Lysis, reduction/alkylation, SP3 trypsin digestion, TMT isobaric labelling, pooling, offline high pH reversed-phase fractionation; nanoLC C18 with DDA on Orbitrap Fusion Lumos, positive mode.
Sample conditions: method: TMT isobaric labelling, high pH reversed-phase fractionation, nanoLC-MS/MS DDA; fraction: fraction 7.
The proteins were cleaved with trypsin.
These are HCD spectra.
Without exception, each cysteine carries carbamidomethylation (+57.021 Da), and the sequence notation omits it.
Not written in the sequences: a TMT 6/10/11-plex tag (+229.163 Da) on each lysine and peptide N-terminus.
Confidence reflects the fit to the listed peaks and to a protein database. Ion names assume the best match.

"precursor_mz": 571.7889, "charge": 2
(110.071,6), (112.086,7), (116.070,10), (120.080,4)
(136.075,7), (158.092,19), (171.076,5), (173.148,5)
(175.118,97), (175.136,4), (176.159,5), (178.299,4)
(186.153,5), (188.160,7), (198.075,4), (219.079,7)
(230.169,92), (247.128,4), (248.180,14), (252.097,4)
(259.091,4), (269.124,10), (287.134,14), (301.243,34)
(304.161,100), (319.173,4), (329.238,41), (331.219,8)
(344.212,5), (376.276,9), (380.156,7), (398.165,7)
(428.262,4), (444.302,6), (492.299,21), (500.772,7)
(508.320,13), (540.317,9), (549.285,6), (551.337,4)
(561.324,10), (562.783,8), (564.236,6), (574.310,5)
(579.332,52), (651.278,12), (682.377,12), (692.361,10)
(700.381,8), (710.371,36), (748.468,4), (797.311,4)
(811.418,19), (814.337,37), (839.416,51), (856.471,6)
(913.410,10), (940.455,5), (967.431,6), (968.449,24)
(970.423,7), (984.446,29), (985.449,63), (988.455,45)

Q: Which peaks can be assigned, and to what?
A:
175.118: y1 +R
304.161: y2 +E
651.278: y5 +SME
814.337: y6 +Y
329.238: b1 +V
492.299: b2 +Y
579.332: b3 +S
710.371: b4 +M
839.416: b5 +E
968.449: b6 +E
158.092: y1-NH3
287.134: y2-NH3
797.311: y6-NH3
561.324: b3-H2O
692.361: b4-H2O
301.243: a1
551.337: a3
682.377: a4
811.418: a5
940.455: a6
562.783: prec-H2O++
219.079: internal SM
259.091: internal EE
112.086: imm. R-NH3
136.075: imm. Y
230.169: cleaved tag

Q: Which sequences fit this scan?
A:
1. VYSMEER, probability 99%